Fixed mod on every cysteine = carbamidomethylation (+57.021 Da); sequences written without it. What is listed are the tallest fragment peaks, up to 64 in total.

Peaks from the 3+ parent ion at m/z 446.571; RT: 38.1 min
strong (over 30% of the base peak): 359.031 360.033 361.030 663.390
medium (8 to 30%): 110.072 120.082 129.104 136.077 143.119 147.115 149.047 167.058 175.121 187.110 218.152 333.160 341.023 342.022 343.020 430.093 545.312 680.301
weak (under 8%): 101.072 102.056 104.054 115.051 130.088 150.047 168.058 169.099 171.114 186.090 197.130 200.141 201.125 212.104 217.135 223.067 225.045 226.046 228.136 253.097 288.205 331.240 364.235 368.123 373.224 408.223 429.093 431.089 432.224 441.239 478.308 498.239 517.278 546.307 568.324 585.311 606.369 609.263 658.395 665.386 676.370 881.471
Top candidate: DHDLQAILQER
P(correct): 85%
Chemical formula: C56H92N18O20 | Explained intensity: 12% | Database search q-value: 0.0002 | Source protein: ATP-dependent RNA helicase A (DHX9, Q08211) | Protein positions: 375-385 | Species: Homo sapiens | Precursor neutral mass: 1336.691 Da | Order not shown by the fragments: D1-H2, L4-Q5, Q9-E10
Ions assigned: 545.312 (y_4), 110.072 (Imm-H), 680.301 (b_6), 175.121 (y_1), 432.224 (y_3), 101.072 (Imm-Q), 609.263 (b_5), 368.123 (b_3), 658.395 (y_5), 102.056 (Imm-E), 253.097 (b_2)

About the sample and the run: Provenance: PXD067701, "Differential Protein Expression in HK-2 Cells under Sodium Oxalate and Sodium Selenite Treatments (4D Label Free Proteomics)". Organism(s): Homo sapiens. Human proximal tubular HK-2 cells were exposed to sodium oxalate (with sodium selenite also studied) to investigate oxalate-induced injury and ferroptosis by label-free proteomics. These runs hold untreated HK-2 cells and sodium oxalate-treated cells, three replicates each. Conditions of this sample: strain: HK-2; material: cells. Digested with trypsin. Instrument used: Q Exactive. Fragmentation used: HCD.